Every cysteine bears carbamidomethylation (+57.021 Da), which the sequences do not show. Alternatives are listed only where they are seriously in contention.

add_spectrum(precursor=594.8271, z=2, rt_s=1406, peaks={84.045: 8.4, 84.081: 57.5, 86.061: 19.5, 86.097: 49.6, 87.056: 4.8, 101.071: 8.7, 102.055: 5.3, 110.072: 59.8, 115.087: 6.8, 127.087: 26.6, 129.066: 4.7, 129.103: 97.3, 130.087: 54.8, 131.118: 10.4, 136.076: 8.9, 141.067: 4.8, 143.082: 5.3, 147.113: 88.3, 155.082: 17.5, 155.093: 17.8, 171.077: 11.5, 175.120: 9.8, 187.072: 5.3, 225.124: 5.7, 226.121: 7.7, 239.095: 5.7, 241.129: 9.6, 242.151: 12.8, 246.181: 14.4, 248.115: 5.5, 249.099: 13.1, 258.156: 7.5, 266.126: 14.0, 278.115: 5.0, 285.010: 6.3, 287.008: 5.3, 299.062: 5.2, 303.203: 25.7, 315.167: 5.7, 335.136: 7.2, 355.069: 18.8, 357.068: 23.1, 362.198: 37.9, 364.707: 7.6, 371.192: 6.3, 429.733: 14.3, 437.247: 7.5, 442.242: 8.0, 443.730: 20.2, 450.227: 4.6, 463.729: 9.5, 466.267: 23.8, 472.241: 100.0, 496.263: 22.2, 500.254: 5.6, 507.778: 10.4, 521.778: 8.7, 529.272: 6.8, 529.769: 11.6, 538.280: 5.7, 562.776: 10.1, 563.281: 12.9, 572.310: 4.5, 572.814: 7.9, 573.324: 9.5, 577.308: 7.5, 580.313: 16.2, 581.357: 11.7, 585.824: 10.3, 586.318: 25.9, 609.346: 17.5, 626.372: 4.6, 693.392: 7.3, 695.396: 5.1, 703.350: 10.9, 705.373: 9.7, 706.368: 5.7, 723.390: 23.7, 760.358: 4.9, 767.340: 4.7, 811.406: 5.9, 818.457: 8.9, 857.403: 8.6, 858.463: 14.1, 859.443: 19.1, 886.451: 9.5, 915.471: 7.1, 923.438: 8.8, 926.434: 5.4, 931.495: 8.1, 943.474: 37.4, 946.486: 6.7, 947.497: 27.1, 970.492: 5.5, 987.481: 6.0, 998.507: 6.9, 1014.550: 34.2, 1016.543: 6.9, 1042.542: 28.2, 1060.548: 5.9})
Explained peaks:
* 147.113 = y1+
* 246.181 = y2+
* 303.203 = y3+
* 466.267 = y4+
* 580.313 = y5+
* 693.392 = y6+
* 931.495 = y8+
* 258.156 = b2+
* 496.263 = b4+
* 609.346 = b5+
* 723.390 = b6+
* 362.198 = b6++
* 886.451 = b7+
* 443.730 = b7++
* 943.474 = b8+
* 472.241 = b8++
* 1042.542 = b9+
* 521.778 = b9++
* 129.103 = y1-H2O+
* 130.087 = y1-NH3+
* 563.281 = y5-NH3+
* 241.129 = b2-NH3+
* 705.373 = b6-H2O+
* 706.368 = b6-NH3+
* 463.729 = b8-NH3++
* 695.396 = a6+
* 858.463 = a7+
* 1014.550 = a9+
* 585.824 = parent-H2O++
* 586.318 = parent-NH3++
* 278.115 = internal NY
* 335.136 = internal NYG
* 84.081 = Imm-K-NH3
* 86.097 = Imm-L/I
* 87.056 = Imm-N
* 110.072 = Imm-H
* 136.076 = Imm-Y
Best hit: TRTHINYGVK
Match probability: 0.99
Also possible: none
Modifications: none; Monoisotopic mass: 1187.6411 Da; Precursor mass error: -1.2 ppm; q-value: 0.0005; From protein: Trifunctional enzyme subunit alpha, mitochondrial (HADHA, P40939); Protein's organism: Homo sapiens; Residues the ladder does not order: T1-R2, T3-H4

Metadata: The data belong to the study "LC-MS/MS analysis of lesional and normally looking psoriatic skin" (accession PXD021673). The analysed material came from Homo sapiens. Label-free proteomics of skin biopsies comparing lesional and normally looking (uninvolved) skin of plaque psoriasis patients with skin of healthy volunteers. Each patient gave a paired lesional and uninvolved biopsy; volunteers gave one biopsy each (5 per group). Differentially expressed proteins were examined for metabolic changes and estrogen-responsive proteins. The sample: material: healthy skin; clinical group: healthy volunteer. For digestion, trypsin was used. MS/MS on Q Exactive, fragmentation by HCD.